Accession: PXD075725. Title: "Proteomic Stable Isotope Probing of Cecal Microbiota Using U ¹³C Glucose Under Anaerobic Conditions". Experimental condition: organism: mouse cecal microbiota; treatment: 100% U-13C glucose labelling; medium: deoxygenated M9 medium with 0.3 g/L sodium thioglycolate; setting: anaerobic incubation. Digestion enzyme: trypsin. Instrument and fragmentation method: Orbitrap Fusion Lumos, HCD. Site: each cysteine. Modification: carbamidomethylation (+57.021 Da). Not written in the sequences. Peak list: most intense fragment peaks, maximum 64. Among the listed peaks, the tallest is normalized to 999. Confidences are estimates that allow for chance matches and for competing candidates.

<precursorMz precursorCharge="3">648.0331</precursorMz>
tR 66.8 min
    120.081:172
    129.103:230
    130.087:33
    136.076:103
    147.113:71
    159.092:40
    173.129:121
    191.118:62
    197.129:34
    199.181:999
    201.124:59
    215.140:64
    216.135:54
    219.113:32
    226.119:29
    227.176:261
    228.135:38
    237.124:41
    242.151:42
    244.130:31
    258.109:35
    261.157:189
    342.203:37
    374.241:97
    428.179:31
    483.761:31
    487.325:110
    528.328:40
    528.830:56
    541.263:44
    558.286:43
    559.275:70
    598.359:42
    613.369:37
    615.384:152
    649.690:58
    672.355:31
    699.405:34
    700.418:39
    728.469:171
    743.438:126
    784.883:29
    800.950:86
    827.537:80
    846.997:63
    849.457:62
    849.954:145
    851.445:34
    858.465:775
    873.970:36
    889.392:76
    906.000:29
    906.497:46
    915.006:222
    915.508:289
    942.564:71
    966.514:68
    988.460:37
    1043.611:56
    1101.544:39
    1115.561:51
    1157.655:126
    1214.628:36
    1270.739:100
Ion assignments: y1 147.113, y2 261.157, y3 374.241, y4 487.325, y5 615.384, y6 728.469, y7 827.537, y8 942.564, y9 1043.611, y10 1157.655, y11 1270.739, y13^2 743.438, y14^2 800.950, y15^2 858.465, y16^2 915.006, b2 227.176, b3 342.203, b6 672.355, b10 1115.561, b10^2 558.286, b11 1214.628, y1-H2O 129.103, y1-NH3 130.087, y2-NH3 244.130, y5-NH3 598.359, y15-H2O^2 849.457, y15-NH3^2 849.954, y16-H2O^2 906.000, y16-NH3^2 906.497, a2 199.181, SK internal 216.135, LN internal 228.135, IQ internal 242.151, y16^2+i 915.508
Interpretation: IIDDSKLNTDVIQLLNK
Confidence in the match: 99%
Molecular formula: C85H148N22O29; Theoretical neutral mass: 1941.0783 Da; Error: -0.4 ppm; Backbone bonds with an ion: 15 of 16; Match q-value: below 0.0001; Measured neutral mass: 1941.077 Da; Order not fixed by the main ion series: S5-K6